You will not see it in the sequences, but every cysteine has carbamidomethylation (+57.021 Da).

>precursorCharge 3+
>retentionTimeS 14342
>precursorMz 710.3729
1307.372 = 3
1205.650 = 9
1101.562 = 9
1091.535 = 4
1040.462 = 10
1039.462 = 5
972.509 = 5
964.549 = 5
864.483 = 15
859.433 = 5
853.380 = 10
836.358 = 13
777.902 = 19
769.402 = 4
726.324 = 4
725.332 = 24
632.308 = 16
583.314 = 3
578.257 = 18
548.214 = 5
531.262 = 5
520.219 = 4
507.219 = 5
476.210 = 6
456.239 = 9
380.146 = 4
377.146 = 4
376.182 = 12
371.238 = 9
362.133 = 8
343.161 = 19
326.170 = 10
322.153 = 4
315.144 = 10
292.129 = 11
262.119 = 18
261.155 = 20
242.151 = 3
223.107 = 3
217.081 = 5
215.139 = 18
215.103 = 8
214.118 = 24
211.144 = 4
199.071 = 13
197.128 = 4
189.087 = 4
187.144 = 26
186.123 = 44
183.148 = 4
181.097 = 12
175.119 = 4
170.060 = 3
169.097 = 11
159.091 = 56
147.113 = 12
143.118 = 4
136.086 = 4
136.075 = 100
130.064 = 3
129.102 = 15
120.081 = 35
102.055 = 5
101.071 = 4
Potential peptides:
1. VDFNVPLDKELNITNNQR	probable
Formula: C92H149N27O31; Theoretical neutral mass: 2128.0913 Da; Source protein: Phosphoglycerate kinase (TRIADDRAFT_63295, B3RX85)
Assignments: 101.07 [imm(Q)], 102.06 [imm(E)], 120.08 [imm(F)], 175.12 [y1], 215.10 [b2], 476.21 [b4], 531.26 [y4], 632.31 [y5], 769.40 [y13-NH3^2], 777.90 [y13^2], 859.43 [y7], 972.51 [y8], 1101.56 [y9]
Looks chimeric with: ESYWQFAMDGGK/2 at m/z 709.81, with 147.11 [y1], 217.08 [b2], 261.16 [y3], 376.18 [y4], 380.15 [b3], 507.22 [y5], 578.26 [y6], 853.38 [y8], 1039.46 [y9]

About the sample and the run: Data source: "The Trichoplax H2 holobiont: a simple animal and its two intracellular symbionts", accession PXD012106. The sample material stems from Trichoplax sp. H2. Recorded for this sample: material: whole animals. Protease: trypsin. The spectra come from Q Exactive, and fragmentation was by HCD.